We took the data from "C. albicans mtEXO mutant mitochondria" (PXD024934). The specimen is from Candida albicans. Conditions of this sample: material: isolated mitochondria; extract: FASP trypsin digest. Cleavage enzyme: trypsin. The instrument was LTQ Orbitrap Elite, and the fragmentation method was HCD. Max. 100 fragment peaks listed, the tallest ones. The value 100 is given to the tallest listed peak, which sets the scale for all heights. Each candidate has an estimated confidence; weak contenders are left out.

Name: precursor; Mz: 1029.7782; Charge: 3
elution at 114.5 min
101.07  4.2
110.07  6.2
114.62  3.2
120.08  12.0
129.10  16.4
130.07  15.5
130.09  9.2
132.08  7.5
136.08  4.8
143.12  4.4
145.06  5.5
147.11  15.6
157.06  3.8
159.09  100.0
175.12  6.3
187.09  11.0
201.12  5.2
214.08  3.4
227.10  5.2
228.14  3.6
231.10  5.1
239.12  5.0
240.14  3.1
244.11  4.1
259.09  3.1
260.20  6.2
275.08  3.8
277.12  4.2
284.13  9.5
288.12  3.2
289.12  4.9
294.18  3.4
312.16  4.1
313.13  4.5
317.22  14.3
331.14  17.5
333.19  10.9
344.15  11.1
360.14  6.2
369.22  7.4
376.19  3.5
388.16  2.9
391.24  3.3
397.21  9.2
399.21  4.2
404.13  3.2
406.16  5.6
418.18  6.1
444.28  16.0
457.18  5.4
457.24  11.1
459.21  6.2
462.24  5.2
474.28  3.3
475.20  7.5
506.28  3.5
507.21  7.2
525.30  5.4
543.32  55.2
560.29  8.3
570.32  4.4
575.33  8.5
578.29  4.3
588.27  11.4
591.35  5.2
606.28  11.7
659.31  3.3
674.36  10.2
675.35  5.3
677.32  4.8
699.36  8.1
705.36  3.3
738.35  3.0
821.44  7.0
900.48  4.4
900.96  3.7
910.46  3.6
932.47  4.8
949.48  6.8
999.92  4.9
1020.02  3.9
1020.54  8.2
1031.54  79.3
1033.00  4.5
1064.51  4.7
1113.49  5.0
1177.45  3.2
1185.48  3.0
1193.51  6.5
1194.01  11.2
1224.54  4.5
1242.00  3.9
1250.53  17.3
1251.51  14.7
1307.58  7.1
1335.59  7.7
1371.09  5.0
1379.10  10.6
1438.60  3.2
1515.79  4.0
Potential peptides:
- SGWSGINC[Carbamidomethyl]NLC[Carbamidomethyl]ERDDVC[Carbamidomethyl]DQFMPEGLK (0.99)
PTMs: carbamidomethylation on C8, carbamidomethylation on C11 and carbamidomethylation on C17
Error: +4.4 ppm
Intensity explained: 50%
Bond coverage: 17 of 25
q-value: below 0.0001
Protein: ATP-dependent permease (ADP1, A0A1D8PT53)
Position in protein: 136-161
Species: Candida albicans
Measured neutral mass: 3086.313 Da
Stretches of unproven order: S1-G2, N9-L10, C11-V16, P22-E23
Peak assignments: 101.07 = imm. Q, 120.08 = imm. F, 129.10 = y1-H2O, 130.09 = y1-NH3, 145.06 = b2, 147.11 = y1, 159.09 = imm. W, 227.10 = internal-PE, 228.14 = internal-IN, 244.11 = internal-GW, 260.20 = y2, 275.08 = internal-NC[Carbamidomethyl], 284.13 = internal-PEG, 313.13 = b3-H2O, 317.22 = y3, 331.14 = b3, 397.21 = internal-PEGL, 404.13 = internal-C[Carbamidomethyl]DQ, 418.18 = b4, 457.18 = b5-H2O, 475.20 = b5, 525.30 = y5-H2O, 543.32 = y5, 588.27 = b6, 674.36 = y6, 821.44 = y7, 932.47 = y8-NH3, 949.48 = y8, 999.92 = y16 2+, 1064.51 = y9, 1113.49 = y18 2+, 1193.51 = y19 2+, 1194.01 = y19 2+ isotope, 1224.54 = y10, 1242.00 = y20-NH3 2+, 1250.53 = y20 2+, 1335.59 = y22 2+, 1379.10 = y23 2+